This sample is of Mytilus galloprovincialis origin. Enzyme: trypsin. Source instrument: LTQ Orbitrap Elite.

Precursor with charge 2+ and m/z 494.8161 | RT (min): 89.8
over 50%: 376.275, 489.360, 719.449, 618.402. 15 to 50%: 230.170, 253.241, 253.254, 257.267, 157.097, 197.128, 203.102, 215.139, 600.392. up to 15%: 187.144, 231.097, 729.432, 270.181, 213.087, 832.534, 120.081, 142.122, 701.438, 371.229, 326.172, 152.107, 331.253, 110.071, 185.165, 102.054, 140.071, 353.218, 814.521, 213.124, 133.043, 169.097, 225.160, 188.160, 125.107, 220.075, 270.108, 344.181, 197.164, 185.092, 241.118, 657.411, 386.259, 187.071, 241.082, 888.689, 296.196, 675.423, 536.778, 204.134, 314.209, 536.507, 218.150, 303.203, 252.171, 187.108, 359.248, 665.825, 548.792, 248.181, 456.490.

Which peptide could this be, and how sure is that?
{"GVLTELK[TMT6plex]": "98%"}

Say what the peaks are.
376.28 y1+ | 489.36 y2+ | 618.40 y3+ | 719.45 y4+ | 832.53 y5+ | 157.10 b2+ | 270.18 b3+ | 371.23 b4+ | 359.25 y1-NH3+ | 600.39 y3-H2O+ | 701.44 y4-H2O+ | 814.52 y5-H2O+ | 252.17 b3-H2O+ | 353.22 b4-H2O+ | 187.14 int(LT-CO) | 197.13 int(LT-H2O) | 203.10 int(TE-CO) | 213.09 int(TE-H2O) | 215.14 int(LT) | 231.10 int(TE) | 296.20 int(VLT-H2O) | 314.21 int(VLT) | 326.17 int(LTE-H2O) | 344.18 int(LTE) | 102.05 imm(E) | 230.17 whole tag